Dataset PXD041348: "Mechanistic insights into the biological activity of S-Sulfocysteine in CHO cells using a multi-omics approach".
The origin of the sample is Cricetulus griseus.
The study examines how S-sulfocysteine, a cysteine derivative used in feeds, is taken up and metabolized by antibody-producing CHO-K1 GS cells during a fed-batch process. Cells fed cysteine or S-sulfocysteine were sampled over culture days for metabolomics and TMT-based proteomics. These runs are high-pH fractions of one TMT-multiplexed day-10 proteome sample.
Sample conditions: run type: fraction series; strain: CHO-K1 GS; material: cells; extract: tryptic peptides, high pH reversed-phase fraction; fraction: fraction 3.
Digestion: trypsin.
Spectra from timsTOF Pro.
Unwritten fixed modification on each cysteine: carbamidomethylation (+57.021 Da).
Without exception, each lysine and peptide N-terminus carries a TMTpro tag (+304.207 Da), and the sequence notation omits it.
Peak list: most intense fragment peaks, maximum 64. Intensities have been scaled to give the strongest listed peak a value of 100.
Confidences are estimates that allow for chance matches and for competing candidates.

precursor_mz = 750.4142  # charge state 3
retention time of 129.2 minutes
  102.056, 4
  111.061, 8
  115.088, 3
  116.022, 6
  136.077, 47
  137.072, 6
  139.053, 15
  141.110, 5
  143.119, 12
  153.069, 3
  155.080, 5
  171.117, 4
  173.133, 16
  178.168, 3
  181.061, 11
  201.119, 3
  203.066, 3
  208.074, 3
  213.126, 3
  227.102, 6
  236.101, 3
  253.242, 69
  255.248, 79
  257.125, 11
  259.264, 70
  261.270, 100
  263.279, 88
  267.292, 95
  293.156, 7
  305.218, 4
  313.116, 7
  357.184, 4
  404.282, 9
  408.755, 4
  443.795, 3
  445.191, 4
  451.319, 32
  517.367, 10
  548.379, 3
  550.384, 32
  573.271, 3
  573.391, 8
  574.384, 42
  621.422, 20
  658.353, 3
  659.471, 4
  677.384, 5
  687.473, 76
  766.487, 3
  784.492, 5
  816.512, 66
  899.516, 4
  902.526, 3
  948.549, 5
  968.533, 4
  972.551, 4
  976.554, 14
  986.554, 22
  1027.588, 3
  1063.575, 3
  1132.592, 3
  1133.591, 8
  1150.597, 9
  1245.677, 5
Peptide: VIGIECSSISDYAVK - almost certain
PTMs: only the fixed ones; Molecular formula: C87[13C]14H167N19[15N]4O31S; Explained intensity: 37%; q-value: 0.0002; From protein: type I protein arginine methyltransferase (Prmt1, A0A8C2MIT8); Measured neutral mass: 2248.221 Da
Annotated peaks: 102.056 -> immonium E | 136.077 -> immonium Y | 404.282 -> b(1) | 451.319 -> y(1) | 517.367 -> b(2) | 550.384 -> y(2) | 574.384 -> b(3) | 621.422 -> y(3) | 687.473 -> b(4) | 784.492 -> y(4) | 816.512 -> b(5) | 899.516 -> y(5) | 948.549 -> a(6) | 968.533 -> y(6)-H2O | 976.554 -> b(6) | 986.554 -> y(6) | 1063.575 -> b(7) | 1132.592 -> b(8)-H2O | 1150.597 -> b(8) | 1245.677 -> b(9)-H2O